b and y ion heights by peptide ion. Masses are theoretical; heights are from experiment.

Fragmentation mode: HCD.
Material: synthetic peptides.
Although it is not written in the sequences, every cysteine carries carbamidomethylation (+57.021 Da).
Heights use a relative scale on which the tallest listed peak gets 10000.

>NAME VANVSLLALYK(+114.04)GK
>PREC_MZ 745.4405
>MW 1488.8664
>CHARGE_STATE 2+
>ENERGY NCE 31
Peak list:
147.113 : 300 (y1)
171.113 : 1700 (b2)
204.134 : 1400 (y2)
285.156 : 8101 (b3)
384.224 : 1700 (b4)
446.272 : 3000 (y3)
471.256 : 800 (b5)
584.340 : 800 (b6)
609.336 : 4299 (y4)
695.906 : 200 (y12++)
697.424 : 500 (b7)
722.420 : 3701 (y5)
768.461 : 600 (b8)
793.457 : 7798 (y6)
881.545 : 300 (b9)
906.541 : 6499 (y7)
1019.625 : 3301 (y8)
1044.609 : 100 (b10)
1106.657 : 10000 (y9)
1205.725 : 1100 (y10)
1319.768 : 700 (y11)
$$$$

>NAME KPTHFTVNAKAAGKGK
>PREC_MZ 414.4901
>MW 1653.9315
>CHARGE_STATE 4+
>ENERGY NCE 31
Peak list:
147.113 : 2581 (y1)
204.134 : 4516 (y2)
226.155 : 968 (b2)
230.648 : 645 (y5++)
232.634 : 968 (b4++)
266.166 : 1935 (y6++)
330.214 : 1290 (y7++)
332.229 : 968 (y3)
356.692 : 968 (b6++)
365.732 : 645 (y8++)
389.251 : 3870 (y4)
397.900 : 323 (y12+++)
406.227 : 1612 (b7++)
422.754 : 2581 (y9++)
443.586 : 4839 (y13+++)
460.288 : 6126 (y5)
463.248 : 1290 (b8++)
464.262 : 3224 (b4)
472.288 : 2581 (y10++)
477.269 : 1935 (y14+++)
498.767 : 968 (b9++)
503.616 : 2581 (b15+++)
509.619 : 7417 (y15+++)
522.812 : 3547 (y11++)
531.325 : 10000 (y6)
596.346 : 3547 (y12++)
659.420 : 1290 (y7)
664.875 : 1612 (y13++)
715.399 : 968 (y14++)
730.457 : 645 (y8)
844.500 : 968 (y9)
$$$$

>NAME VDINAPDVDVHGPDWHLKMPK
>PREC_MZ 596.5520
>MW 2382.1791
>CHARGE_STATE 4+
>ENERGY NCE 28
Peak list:
147.113 : 500 (y1)
215.103 : 3101 (b2)
244.166 : 1500 (y2)
328.187 : 700 (b3)
375.206 : 700 (y3)
377.226 : 100 (y6++)
442.230 : 500 (b4)
449.233 : 300 (y11+++)
470.265 : 2100 (y7++)
482.255 : 700 (y12+++)
503.301 : 300 (y4)
513.267 : 700 (b5)
553.621 : 400 (y14+++)
576.305 : 400 (y9++)
588.288 : 100 (b11++)
604.816 : 1400 (y10++)
616.385 : 600 (y5)
624.314 : 10000 (y16+++)
647.993 : 2900 (y17+++)
673.345 : 1100 (y11++)
686.007 : 200 (y18+++)
722.880 : 1100 (y12++)
723.702 : 100 (y19+++)
780.393 : 1100 (y13++)
829.927 : 1300 (y14++)
887.441 : 2000 (y15++)
935.967 : 7402 (y16++)
939.523 : 400 (y7)
971.486 : 1200 (y17++)
1028.507 : 1100 (y18++)
1151.603 : 100 (y9)
1208.625 : 500 (y10)
1345.683 : 200 (y11)
$$$$